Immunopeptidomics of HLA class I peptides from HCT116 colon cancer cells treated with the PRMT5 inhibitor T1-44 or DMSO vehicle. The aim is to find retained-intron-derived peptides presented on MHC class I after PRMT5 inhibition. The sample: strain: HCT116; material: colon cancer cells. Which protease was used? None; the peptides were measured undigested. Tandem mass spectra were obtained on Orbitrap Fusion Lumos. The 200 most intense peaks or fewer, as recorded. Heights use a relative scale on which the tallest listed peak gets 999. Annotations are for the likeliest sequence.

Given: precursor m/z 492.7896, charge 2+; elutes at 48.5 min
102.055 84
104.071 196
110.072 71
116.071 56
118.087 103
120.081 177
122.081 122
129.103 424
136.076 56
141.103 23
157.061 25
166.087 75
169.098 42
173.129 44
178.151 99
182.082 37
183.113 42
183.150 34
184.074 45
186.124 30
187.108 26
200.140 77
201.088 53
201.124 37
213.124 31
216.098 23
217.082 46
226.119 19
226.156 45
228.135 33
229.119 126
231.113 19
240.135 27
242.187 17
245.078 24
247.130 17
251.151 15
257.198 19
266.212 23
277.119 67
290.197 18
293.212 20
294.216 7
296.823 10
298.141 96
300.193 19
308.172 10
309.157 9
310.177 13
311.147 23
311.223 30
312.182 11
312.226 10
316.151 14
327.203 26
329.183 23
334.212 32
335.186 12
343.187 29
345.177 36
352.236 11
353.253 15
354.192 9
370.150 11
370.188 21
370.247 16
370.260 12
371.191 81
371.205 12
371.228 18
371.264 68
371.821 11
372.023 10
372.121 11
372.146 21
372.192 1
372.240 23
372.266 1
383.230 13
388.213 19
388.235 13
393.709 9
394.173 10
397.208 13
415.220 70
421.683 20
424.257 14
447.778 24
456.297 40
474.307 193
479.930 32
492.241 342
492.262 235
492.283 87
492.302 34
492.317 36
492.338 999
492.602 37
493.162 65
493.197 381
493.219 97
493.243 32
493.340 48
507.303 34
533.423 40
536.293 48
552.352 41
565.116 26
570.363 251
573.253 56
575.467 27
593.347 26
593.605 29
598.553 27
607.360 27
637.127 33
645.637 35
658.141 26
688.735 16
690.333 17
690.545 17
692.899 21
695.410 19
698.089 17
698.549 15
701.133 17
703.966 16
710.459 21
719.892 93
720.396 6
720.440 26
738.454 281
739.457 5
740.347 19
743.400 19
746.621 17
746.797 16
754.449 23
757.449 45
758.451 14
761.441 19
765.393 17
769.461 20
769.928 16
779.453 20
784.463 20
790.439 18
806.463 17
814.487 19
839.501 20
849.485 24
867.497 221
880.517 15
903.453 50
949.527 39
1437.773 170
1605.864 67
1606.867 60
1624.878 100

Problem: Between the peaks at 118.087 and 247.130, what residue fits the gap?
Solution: It works out to 129.043, which fits glutamate (E) (residue mass 129.043).

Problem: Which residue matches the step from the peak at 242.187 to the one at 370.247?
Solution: Observed 128.060, residue mass 128.059, matched to glutamine (Q).

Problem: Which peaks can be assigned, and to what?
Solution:
ion	m/z
b_7	738.454
b_5	570.363
b_8	867.497
y_2-H2O	229.119
y_1	118.087
internal-PAE	298.141
immonium E	102.055
y_4	415.220
b_5-H2O	552.352
b_6++	334.212
b_7-H2O	720.440
b_8-H2O	849.485
internal-LQS	329.183
a_7	710.459
a_8	839.501
y_7	743.400
b_2	242.187
y_2	247.130
b_3	370.247
y_4-H2O	397.208
b_3-H2O	352.236
b_7 isotope	739.457

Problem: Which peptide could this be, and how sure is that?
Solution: KLQSLPAEV
Assignment confidence: 99%

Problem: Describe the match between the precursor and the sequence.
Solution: Calculated m/z 492.7898 implies an error of -0.5 ppm.